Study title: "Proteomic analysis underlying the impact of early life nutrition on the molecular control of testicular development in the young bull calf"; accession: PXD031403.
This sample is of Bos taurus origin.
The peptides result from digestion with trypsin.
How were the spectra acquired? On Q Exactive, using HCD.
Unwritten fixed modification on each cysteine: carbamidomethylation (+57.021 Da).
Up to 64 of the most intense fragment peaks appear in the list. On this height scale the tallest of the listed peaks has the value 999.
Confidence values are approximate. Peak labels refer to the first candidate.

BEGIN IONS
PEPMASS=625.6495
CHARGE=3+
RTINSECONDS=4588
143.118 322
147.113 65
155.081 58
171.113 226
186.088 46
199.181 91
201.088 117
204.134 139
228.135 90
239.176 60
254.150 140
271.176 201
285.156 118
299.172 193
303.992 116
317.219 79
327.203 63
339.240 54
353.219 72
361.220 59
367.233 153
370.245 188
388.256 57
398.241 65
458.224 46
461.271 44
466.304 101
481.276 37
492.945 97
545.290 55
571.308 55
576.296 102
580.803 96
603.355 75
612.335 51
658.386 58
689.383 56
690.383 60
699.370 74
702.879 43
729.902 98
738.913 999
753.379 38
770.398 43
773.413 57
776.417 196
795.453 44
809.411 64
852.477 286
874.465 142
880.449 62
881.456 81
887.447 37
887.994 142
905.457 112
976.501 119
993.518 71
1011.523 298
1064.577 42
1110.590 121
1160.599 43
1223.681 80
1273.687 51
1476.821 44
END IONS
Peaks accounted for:
  147.113 y1
  461.271 y4
  576.296 y5
  689.383 y6
  776.417 y7
  905.457 y8
  976.501 y9
  458.224 b4
  571.308 b5
  699.370 b6
  770.398 b7
  887.447 y8-H2O
  753.379 b7-NH3
Suggested sequence: QLDTLQAEAESLDNTVK
Match confidence: 90%
Modified residues: none
Molecular formula: C78H131N21O32
Calculated mass: 1873.9269 Da
Error: -0.1 ppm
Explained intensity: 14%
Bond coverage: 11 of 16
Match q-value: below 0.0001
Protein: Laminin subunit beta-1 (LAMB1, F1MNT4)
Likely co-fragmented peptide: VAGGLPGVLVHTDAAQALGK (3+), giving b2 171.113, y2 204.134, b3 228.135, b4 285.156, y3 317.219, y4 388.256, b5 398.241, y7 658.386, y8 773.413, y9 874.465, y10 1011.523, y11 1110.590, y12 1223.681, y15 1476.821